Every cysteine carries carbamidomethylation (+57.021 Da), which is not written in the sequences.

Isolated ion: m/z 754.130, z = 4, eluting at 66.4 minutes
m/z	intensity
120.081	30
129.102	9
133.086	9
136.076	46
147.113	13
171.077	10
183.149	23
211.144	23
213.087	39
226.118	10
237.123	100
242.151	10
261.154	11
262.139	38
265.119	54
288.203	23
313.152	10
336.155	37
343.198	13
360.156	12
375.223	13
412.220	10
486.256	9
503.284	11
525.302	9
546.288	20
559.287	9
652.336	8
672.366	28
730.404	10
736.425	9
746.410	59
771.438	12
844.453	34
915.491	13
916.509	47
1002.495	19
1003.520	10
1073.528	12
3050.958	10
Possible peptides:
#1 TYALQLANTNPLYPDFSTSANNIQIDK picked at isotope +1 0.85
Theoretical neutral mass: 3011.4876 Da
Bonds covered: 9 of 26
Residues the ladder does not order: T1-Y2, L4-S19, N22-I23
Matched peaks: {"imm(F)": 120.081, "y1-18": 129.102, "imm(Y)": 136.076, "y1": 147.113, "PL-28 internal": 183.149, "PL internal": 211.144, "PD internal": 213.087, "a2": 237.123, "LQ internal": 242.151, "y2": 262.139, "b2": 265.119, "TNP internal": 313.152, "b3": 336.155, "PDF internal": 360.156, "y3": 375.223, "y4-17": 486.256, "y4": 503.284, "b5-18": 559.287, "b6-18": 672.366, "y6": 730.404, "y7": 844.453, "y8": 915.491, "b10-17": 1073.528}

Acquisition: The sample was prepared from Homo sapiens. Digestion enzyme: trypsin. The method of fragmentation was HCD.